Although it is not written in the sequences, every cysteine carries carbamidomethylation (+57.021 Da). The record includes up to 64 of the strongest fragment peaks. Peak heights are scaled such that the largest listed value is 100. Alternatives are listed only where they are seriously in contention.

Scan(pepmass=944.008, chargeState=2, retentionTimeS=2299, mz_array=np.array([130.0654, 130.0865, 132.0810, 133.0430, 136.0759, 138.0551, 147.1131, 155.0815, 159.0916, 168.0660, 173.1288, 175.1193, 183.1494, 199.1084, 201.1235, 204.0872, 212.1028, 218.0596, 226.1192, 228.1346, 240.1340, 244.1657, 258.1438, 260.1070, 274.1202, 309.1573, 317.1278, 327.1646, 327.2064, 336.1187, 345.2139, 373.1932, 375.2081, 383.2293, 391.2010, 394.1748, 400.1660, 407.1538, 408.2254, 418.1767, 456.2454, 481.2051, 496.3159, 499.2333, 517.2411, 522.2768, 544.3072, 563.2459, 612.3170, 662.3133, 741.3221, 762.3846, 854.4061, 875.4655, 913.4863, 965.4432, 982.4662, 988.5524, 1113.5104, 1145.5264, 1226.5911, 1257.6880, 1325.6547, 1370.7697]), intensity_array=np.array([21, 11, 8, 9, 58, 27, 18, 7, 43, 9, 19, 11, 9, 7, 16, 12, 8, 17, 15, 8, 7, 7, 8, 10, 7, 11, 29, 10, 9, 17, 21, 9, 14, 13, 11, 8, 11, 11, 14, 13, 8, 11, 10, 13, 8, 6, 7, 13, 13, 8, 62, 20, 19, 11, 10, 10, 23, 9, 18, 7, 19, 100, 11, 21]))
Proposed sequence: TVGCVLPTALISMAQPTK, near certain, 99%
Mods: only the fixed ones
Bonds covered: 11 of 17
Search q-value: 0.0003
Measured neutral mass: 1886.001 Da
Labelled peaks:
y1-NH3	130.0865
imm. C(cam)	133.0430
y1	147.1131
a2	173.1288
b2	201.1235
b3-H2O	240.1340
b3	258.1438
QPT-H2O internal	309.1573
VGC internal	317.1278
QPT internal	327.1646
y3-H2O	327.2064
y3	345.2139
CVL internal	373.1932
LPTA internal	383.2293
b4-H2O	400.1660
b4	418.1767
y4-NH3	456.2454
PTALI internal	496.3159
b5-H2O	499.2333
b5	517.2411
y5	544.3072
b6-H2O	612.3170
y7	762.3846
y8	875.4655
y9	988.5524
y12	1257.6880
y13	1370.7697

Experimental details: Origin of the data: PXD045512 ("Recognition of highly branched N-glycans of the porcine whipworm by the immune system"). The sample material stems from Trichuris suis. SDS-PAGE band excised, reduced, alkylated, in-gel trypsin digestion; nano-LC on Acclaim PepMap C18 (25 cm) with acetonitrile/formic acid gradient; Q Exactive HF Orbitrap, positive mode, top-10 HCD data-dependent acquisition. Peptides were produced with trypsin as the protease.